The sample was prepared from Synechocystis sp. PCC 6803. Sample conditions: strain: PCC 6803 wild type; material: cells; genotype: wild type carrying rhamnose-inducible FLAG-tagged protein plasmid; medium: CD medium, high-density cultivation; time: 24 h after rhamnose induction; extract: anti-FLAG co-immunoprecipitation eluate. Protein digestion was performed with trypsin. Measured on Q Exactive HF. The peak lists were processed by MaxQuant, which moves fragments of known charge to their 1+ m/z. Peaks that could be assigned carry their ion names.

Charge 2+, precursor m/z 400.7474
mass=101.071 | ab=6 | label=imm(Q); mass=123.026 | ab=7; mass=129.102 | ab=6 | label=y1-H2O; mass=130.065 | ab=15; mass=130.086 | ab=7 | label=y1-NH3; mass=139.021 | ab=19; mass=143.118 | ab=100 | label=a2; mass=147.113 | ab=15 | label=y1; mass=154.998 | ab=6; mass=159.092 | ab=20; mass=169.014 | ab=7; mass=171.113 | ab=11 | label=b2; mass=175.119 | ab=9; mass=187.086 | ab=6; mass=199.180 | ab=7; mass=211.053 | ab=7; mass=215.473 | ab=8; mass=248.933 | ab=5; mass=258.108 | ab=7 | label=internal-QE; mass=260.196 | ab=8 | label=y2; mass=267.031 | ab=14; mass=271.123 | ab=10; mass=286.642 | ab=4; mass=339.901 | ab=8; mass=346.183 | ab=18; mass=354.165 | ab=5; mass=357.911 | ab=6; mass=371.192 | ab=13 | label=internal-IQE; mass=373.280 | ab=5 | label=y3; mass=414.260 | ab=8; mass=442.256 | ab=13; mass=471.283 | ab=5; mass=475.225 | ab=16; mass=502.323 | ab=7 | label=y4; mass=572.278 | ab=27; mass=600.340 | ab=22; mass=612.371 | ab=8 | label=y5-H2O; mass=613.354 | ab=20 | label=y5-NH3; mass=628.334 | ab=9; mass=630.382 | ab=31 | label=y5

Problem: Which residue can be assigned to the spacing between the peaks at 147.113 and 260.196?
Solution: The observed gap, 113.083, agrees with the residue mass of leucine or isoleucine (L/I), 113.084.

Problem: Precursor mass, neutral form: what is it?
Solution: Take the m/z, subtract 1.00728, multiply what remains by 2, and you get 799.480 Da.

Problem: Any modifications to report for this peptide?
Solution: Modifications to report: none.

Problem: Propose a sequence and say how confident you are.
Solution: GIQELIK
Conf.: 98%
Runners-up: none close

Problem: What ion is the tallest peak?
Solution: The ion at m/z 143.118 is a2, corresponding to the first 2 residues (GI), charge 1+, minus CO.

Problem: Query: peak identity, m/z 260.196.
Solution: m/z 260.196 is labelled y2, which refers to the last 2 residues (IK), charge 1+.

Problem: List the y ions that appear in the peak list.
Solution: y1, y2, y3, y4 and y5.